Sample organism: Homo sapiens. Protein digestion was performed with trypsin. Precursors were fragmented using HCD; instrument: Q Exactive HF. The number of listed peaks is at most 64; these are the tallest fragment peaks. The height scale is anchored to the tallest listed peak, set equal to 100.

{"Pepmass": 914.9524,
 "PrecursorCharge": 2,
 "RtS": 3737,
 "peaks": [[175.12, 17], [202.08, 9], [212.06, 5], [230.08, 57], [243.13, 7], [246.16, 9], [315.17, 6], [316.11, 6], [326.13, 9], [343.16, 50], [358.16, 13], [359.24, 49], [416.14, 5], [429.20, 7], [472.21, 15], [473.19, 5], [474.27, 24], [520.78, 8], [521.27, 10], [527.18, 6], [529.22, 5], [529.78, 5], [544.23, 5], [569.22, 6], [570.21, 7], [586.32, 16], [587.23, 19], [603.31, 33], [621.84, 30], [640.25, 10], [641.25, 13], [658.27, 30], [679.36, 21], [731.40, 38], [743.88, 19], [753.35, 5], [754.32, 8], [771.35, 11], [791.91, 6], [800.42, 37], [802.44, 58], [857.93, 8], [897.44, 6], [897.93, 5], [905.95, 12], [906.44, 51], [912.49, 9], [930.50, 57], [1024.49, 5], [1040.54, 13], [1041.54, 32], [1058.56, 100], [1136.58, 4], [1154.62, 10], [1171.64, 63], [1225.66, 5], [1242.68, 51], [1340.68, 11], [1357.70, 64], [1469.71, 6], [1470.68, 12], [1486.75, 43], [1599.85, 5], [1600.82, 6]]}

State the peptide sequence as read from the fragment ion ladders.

The precursor's neutral mass is 1827.890 Da, given m/z 914.9524 and charge 2+.

y fragments, read from the C-terminus, starting with one water and one proton (19.018):
y1 175.12: +156.10 = R
y2 246.16: +71.04 = A
y3 359.24: +113.08 = L/I
y4 474.27: +115.03 = D
y5 603.31: +129.04 = E
y6 731.40: +128.09 = K
y7 802.44: +71.04 = A
y8 930.50: +128.06 = Q
y9 1058.56: +128.06 = Q
y10 1171.64: +113.08 = L/I
y11 1242.68: +71.04 = A
y12 1357.70: +115.02 = D
y13 1486.75: +129.05 = E
Last y ion to whole peptide (MH+): 342.15 = an unresolved gap

b ladder, starting at 1.007 for a proton, read from the N-terminus:
b2 230.08: +229.07 = tentatively D + N, order unknown
b3 343.16: +113.08 = L/I
b4 472.21: +129.05 = E
b5 587.23: +115.02 = D
b6 658.27: +71.04 = A
b7 771.35: +113.08 = L/I
b ion 1470.68: +699.33 = an unresolved gap
The last b ion falls 340.21 short of MH+ minus water, which corresponds to an unresolved gap

What the steps support is [229.07 Da]LEDALQQAKEDLAR; they leave the rest open. I and L are not distinguished.

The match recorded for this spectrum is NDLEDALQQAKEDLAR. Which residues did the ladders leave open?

229.07 Da is ND, whose residues add up to 229.070.
Total: 1827.896 Da calculated, 1827.890 Da from the precursor.

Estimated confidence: 99%
Annotation: y(1) at 175.12, y(2) at 246.16, y(3) at 359.24, y(4) at 474.27, y(5) at 603.31, y(6) at 731.40, y(7) at 802.44, y(8) at 930.50, y(9) at 1058.56, y(9)²⁺ at 529.78, y(10) at 1171.64, y(10)²⁺ at 586.32, y(11) at 1242.68, y(11)²⁺ at 621.84, y(12) at 1357.70, y(12)²⁺ at 679.36, y(13) at 1486.75, y(13)²⁺ at 743.88, y(14)²⁺ at 800.42, y(15)²⁺ at 857.93, b(2) at 230.08, b(3) at 343.16, b(4) at 472.21, b(5) at 587.23, b(6) at 658.27, b(7) at 771.35, b(13) at 1470.68, y(8)-H2O at 912.49, y(9)-H2O at 1040.54, y(9)-NH3 at 1041.54, y(9)-H2O²⁺ at 520.78, y(9)-NH3²⁺ at 521.27, y(10)-NH3 at 1154.62, y(11)-NH3 at 1225.66, y(12)-NH3 at 1340.68, y(13)-NH3 at 1469.71, y(14)-NH3²⁺ at 791.91, b(2)-H2O at 212.06, b(3)-NH3 at 326.13, b(5)-H2O at 569.22, b(5)-NH3 at 570.21, b(6)-H2O at 640.25, b(6)-NH3 at 641.25, b(7)-NH3 at 754.32, a(2) at 202.08, a(3) at 315.17, parent-H2O²⁺ at 905.95, parent-NH3²⁺ at 906.44, int. LE at 243.13, int. EDA at 316.11, int. DLE at 358.16, int. LEDA at 429.20, int. DLED at 473.19